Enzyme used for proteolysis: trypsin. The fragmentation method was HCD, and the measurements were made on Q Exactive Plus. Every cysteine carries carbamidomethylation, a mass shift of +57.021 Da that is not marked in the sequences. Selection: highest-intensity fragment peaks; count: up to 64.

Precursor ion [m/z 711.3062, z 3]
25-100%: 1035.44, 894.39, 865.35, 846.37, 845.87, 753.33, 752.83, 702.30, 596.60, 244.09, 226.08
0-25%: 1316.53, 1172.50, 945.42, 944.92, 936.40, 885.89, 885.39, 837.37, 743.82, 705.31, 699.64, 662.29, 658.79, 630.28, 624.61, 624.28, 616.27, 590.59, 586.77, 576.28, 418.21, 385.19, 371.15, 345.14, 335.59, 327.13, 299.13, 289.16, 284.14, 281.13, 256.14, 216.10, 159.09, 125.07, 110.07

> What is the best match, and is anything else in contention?
ENTPWTSSGHGLCESAENR
ID confidence: confident
Not ruled out: none close

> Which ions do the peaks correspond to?
289.16 -> y2; 418.21 -> y3; 576.28 -> y5; 705.31 -> y6; 865.35 -> y7; 1035.44 -> y9; 1172.50 -> y10; 658.79 -> y12^2; 702.30 -> y13^2; 752.83 -> y14^2; 845.87 -> y15^2; 894.39 -> y16^2; 596.60 -> y16^3; 944.92 -> y17^2; 630.28 -> y17^3; 244.09 -> b2; 345.14 -> b3; 743.82 -> y14-H2O^2; 885.89 -> y16-NH3^2; 936.40 -> y17-NH3^2; 226.08 -> b2-H2O; 327.13 -> b3-H2O; 216.10 -> a2; 256.14 -> internal PW-CO; 284.14 -> internal PW; 385.19 -> internal TPW; 616.27 -> internal PWTSSG; 110.07 -> imm H; 159.09 -> imm W; 753.33 -> y14^2 M+1; 846.37 -> y15^2 M+1; 945.42 -> y17^2 M+1